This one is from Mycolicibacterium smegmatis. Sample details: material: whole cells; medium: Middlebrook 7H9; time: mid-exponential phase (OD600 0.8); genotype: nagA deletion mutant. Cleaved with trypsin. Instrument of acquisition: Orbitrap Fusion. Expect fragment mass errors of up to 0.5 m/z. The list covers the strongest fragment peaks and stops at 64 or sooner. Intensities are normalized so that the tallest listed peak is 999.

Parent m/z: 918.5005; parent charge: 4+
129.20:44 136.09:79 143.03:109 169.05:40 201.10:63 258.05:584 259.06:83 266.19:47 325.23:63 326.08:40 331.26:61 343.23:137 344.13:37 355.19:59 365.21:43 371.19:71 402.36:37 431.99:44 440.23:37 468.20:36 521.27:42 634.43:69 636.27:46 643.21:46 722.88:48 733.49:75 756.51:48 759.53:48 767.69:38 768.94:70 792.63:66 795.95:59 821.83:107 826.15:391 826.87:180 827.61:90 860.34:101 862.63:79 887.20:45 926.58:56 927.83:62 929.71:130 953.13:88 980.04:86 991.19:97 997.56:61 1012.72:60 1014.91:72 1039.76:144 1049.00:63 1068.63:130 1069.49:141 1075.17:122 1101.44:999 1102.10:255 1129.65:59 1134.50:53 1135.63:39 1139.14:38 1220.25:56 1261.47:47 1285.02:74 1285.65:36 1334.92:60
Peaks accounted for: 331.26 y3 +ALK | 402.36 y4 +A | 756.51 y7 +LQI | 827.61 y8 +A | 926.58 y9 +V | 997.56 y10 +A | 795.95 y16++ | 860.34 y17++ +K | 953.13 y19++ +AD | 1220.25 y24++ | 1068.63 y32+++ | 143.03 b2 +AA | 258.05 b3 +D | 371.19 b4 +L | 468.20 b5 +P | 636.27 b7 +PA | 1069.49 b22++ | 343.23 a4 | 136.09 immonium Y
Assignment: AADLPPAVGVLVEYQAGDADKGKEAAHAVALQIAALK 98%
Modified residues: none | Formula: C164H268N44O51 | Monoisotopic mass: 3669.9730 Da | Bonds covered: 16 of 36 | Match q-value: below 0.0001 | Source protein: Elongation factor Ts (tsf, A0QVB9) | Neutral mass: 3669.973 Da | Residues the ladder does not order: P6-A7, V8-E13, Y14-D18, A19-D20, K23-H27, L31-I33, A35-K37